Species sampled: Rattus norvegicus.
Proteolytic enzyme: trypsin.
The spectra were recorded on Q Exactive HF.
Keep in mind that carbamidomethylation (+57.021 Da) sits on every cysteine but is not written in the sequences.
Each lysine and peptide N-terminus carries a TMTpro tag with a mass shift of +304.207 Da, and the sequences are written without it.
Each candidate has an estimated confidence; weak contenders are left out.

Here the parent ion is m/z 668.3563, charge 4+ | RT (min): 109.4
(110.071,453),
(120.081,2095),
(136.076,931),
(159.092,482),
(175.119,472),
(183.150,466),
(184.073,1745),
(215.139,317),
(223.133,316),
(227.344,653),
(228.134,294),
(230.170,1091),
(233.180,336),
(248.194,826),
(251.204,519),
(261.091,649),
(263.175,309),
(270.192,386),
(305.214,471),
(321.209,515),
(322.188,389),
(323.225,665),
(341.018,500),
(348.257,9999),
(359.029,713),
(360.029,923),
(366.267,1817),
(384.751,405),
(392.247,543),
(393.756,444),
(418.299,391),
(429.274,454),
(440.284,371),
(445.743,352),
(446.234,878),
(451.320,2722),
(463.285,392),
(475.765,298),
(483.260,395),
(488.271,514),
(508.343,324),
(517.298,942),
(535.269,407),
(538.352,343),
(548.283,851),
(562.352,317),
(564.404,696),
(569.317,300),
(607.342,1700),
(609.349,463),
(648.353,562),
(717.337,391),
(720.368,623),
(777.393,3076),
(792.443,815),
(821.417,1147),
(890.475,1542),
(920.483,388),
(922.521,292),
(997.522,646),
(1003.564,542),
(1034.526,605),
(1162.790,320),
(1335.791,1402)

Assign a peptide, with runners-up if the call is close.
1. DDIEILMEFLLNVTTAPEFR - 0.99

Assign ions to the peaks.
y1: 175.119
y2: 322.188
y4: 548.283
y6: 720.368
y7: 821.417
y8: 920.483
y9: 1034.526
b2: 535.269
b3: 648.353
b4: 777.393
b5: 890.475
b6: 1003.564
a1: 392.247
LLNV internal: 440.284
imm. F: 120.081
whole tag: 305.214

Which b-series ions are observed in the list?
b2, b3, b4, b5 and b6.

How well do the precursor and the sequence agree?
The computed m/z is 668.3560; the error is therefore +0.5 ppm.